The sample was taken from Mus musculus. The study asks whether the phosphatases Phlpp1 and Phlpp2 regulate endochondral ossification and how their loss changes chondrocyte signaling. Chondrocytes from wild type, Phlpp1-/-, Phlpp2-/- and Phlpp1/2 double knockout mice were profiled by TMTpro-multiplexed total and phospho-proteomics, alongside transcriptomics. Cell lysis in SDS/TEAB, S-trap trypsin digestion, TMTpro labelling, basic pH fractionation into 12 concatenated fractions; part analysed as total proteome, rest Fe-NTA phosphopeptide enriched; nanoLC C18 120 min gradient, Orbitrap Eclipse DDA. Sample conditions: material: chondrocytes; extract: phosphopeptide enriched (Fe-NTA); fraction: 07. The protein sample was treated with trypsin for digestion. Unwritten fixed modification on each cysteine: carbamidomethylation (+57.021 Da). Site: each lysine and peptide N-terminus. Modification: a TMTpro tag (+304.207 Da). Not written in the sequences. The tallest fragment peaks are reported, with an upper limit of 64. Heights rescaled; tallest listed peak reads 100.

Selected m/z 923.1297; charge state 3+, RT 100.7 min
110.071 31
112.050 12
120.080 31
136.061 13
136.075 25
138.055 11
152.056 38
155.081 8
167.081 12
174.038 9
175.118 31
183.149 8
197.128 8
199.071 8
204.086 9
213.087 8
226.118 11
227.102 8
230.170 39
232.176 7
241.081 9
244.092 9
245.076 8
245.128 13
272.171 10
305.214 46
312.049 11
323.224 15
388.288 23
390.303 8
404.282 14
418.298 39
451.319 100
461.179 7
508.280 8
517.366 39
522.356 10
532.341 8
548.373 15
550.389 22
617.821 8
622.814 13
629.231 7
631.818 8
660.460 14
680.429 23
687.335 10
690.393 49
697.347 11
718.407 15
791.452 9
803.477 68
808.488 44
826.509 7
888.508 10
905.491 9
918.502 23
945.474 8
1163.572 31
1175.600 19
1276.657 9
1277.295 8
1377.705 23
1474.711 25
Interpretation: LVYQHDDSETIEDDIPFVATR (high, 99%)
Formula: C116[13C]7H188N28[15N]2O42
Calculated mass: 2766.3673 Da
Intensity explained: 46%
Organism: Mus musculus
Measured neutral mass: 2766.367 Da
What each peak is:
175.118	y(1)
690.393	y(6)
803.477	y(7)
918.502	y(8)
418.298	b(1)
517.366	b(2)
680.429	b(3)
808.488	b(4)
1175.600	b(7)
631.818	b(8)^2
622.814	b(8)-H2O^2
687.335	b(9)-H2O^2
1474.711	b(10)-H2O
390.303	a(1)
245.076	internal ED
245.128	internal PF
110.071	Imm-H
120.080	Imm-F
136.075	Imm-Y
305.214	intact tag